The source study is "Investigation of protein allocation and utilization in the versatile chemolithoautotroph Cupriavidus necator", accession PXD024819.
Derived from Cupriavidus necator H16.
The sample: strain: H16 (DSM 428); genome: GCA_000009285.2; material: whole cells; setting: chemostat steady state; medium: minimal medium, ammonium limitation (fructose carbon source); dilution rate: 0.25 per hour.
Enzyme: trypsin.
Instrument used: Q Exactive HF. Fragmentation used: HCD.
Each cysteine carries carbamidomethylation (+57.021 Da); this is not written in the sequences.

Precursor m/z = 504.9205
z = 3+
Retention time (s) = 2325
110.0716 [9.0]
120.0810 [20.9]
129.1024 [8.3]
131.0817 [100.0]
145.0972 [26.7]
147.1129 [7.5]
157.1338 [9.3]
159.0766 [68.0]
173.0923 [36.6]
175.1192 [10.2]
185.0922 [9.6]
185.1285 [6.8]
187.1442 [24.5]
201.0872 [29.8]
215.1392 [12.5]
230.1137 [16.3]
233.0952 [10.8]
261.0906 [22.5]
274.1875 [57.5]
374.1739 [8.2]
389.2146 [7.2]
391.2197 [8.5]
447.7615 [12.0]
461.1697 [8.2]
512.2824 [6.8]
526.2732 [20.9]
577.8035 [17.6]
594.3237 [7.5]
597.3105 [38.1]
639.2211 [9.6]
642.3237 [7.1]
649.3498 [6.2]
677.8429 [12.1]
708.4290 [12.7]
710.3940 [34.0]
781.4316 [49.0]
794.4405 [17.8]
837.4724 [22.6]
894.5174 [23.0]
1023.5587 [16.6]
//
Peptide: SAAEMELALAHDVR - 0.99
Modified residues: none | Calculated monoisotopic mass: 1511.7402 Da | Precursor mass error: -0.4 ppm | Intensity explained: 78% | Protein match: Diaminopimelate decarboxylase (lysA2, Q0K660) | Location: 108-121 | Observed mass: 1511.740 Da
Ions assigned:
175.1192	y1
274.1875	y2
389.2146	y3
526.2732	y4
597.3105	y5
710.3940	y6
781.4316	y7
391.2197	y7(2+)
894.5174	y8
447.7615	y8(2+)
1023.5587	y9
512.2824	y9(2+)
577.8035	y10(2+)
642.3237	y11(2+)
677.8429	y12(2+)
159.0766	b2
230.1137	b3
131.0817	a2
157.1338	internal-LA-CO
173.0923	internal-AE-CO
185.1285	internal-LA
201.0872	internal-AE
233.0952	internal-EM-CO
261.0906	internal-EM
374.1739	internal-MEL
461.1697	internal-AEME
110.0716	imm. H